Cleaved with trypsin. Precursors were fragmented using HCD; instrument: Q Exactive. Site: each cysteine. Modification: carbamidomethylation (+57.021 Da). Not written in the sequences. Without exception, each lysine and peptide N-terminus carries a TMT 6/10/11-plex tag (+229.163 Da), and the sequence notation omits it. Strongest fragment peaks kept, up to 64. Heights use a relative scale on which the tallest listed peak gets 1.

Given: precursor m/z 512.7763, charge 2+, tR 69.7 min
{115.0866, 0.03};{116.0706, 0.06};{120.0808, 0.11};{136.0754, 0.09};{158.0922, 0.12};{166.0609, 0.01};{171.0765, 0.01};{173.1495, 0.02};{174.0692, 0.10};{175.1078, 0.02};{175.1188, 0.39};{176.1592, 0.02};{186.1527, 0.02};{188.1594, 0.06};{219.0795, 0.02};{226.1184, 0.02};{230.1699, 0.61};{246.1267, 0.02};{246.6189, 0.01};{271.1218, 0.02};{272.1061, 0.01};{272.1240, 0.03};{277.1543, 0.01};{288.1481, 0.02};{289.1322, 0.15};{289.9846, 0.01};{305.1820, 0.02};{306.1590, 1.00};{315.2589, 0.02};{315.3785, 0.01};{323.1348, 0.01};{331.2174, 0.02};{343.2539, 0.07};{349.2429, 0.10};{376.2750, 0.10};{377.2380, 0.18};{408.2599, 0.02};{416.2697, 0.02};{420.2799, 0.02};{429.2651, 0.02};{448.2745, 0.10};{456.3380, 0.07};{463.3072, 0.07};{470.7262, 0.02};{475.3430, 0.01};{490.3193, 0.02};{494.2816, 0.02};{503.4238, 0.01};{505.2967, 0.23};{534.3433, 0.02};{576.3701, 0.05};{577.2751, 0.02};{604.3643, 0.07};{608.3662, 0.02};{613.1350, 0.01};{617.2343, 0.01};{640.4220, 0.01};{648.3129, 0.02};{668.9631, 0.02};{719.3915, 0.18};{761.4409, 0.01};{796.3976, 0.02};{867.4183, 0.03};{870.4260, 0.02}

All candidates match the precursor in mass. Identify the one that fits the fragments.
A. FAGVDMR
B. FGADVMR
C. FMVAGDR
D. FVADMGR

Answer: A
Totals of matched b and y ions: 9 for A, 6 for B, 3 for C and 3 for D.

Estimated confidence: probable, 95%
Marked peaks: immonium F 120.0808, y1-17 158.0922, y1 175.1188, intact tag 230.1699, int GVD 272.1240, y2-18 288.1481, y2-17 289.1322, y2 306.1590, a1 349.2429, b1 377.2380, a2 420.2799, b2 448.2745, b3 505.2967, a4 576.3701, y5 577.2751, b4 604.3643, y6 648.3129, b5 719.3915